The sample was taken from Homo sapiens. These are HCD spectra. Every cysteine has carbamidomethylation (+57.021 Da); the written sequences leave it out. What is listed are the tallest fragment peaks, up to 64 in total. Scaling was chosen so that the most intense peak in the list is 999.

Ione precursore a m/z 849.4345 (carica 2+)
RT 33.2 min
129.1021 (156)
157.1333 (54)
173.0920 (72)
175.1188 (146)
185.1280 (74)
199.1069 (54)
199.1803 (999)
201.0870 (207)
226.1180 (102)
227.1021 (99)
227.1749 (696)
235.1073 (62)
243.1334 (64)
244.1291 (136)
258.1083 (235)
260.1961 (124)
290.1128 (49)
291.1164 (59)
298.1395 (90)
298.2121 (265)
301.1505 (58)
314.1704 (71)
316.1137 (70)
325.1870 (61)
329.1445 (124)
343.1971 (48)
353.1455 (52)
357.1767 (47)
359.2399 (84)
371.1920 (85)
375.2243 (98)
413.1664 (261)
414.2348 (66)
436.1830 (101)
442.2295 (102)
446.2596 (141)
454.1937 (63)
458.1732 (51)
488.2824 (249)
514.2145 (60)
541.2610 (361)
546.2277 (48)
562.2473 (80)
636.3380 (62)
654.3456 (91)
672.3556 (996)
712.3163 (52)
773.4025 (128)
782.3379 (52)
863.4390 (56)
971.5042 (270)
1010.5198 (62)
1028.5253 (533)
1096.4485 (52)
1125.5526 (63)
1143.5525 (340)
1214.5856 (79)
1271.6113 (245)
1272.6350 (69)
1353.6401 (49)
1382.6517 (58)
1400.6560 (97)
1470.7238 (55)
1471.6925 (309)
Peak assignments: 260.1961 y2; 375.2243 y3; 446.2596 y4; 672.3556 y6; 773.4025 y7; 971.5042 y9; 1028.5253 y10; 1143.5525 y11; 1214.5856 y12; 1271.6113 y13; 1400.6560 y14; 1471.6925 y15; 227.1749 b2; 298.2121 b3; 654.3456 y6-H2O; 1010.5198 y10-H2O; 1382.6517 y14-H2O; 199.1803 a2; 157.1333 internal IA-CO; 173.0920 internal AE-CO; 185.1280 internal IA; 199.1069 internal PT; 201.0870 internal AE; 227.1021 internal PE; 244.1291 internal DK; 258.1083 internal AEG; 298.1395 internal PEA; 314.1704 internal IAE; 316.1137 internal EAD; 329.1445 internal AEGA; 357.1767 internal GPTT; 371.1920 internal IAEG; 413.1664 internal PEAD; 541.2610 internal PEADK
Peptide matches:
- IIAEGAN[+0.9840]GPTTPEADKI | 99%
Modifications: deamidation on N7
Elemental formula: C73H120N18O28
Mass error: +1.5 ppm
Observed mass: 1696.854 Da